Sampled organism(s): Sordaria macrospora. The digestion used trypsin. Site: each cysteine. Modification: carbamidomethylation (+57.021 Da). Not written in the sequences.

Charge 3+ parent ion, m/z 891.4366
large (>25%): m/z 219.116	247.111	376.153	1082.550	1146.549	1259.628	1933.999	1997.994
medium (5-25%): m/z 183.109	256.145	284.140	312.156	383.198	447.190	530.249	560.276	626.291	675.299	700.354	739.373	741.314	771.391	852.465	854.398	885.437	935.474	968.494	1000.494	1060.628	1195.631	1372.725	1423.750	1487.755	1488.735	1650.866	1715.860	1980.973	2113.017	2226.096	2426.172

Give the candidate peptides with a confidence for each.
{"M(ox)VEALDPWGGLDIIFNNAGIM(ox)HAR": "high"}

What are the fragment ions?
a2: 219.12
b2: 247.11
internal PW-CO: 256.15
internal PW: 284.14
b3-CH4SO: 312.16
b3: 376.15
b4: 447.19
y4: 530.25
b5: 560.28
internal PWGGLD: 626.29
b6: 675.30
y6: 700.35
y7: 771.39
y8: 885.44
y9-CH4SO: 935.47
y10-CH4SO: 1082.55
y10: 1146.55
y11-CH4SO: 1195.63
y11: 1259.63
y12: 1372.73
y13: 1487.76
y16-CH4SO: 1650.87
y18-CH4SO: 1934.00
y18-NH3: 1980.97
y18: 1997.99
y19: 2113.02
y20: 2226.10
y22: 2426.17